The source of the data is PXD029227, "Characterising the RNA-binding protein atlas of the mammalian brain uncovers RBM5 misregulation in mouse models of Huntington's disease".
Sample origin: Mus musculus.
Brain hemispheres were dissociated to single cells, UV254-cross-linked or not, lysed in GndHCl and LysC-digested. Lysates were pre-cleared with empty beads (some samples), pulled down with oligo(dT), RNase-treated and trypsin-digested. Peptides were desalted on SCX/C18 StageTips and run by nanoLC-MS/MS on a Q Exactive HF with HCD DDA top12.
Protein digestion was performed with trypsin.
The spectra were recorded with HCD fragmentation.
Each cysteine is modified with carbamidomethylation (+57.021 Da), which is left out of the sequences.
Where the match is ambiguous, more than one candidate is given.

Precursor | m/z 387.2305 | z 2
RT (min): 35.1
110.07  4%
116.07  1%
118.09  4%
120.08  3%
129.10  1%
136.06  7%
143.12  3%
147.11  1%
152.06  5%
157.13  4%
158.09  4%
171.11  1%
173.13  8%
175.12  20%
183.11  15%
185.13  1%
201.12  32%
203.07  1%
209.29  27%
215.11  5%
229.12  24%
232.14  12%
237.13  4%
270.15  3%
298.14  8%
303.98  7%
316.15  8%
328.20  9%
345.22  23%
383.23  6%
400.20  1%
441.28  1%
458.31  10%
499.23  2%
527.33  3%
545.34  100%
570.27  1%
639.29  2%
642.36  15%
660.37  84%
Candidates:
1. IDSLLGR, 0.70
2. LDSIIGR, 0.30
Peak annotations for the first candidate:
143.12  internal LG-CO
158.09  y1-NH3
171.11  internal LG
175.12  y1
201.12  a2
203.07  internal DS
215.11  y2-NH3
229.12  b2
232.14  y2
298.14  b3-H2O
316.15  b3
328.20  y3-NH3
345.22  y3
441.28  y4-NH3
458.31  y4
527.33  y5-H2O
545.34  y5
642.36  y6-H2O
660.37  y6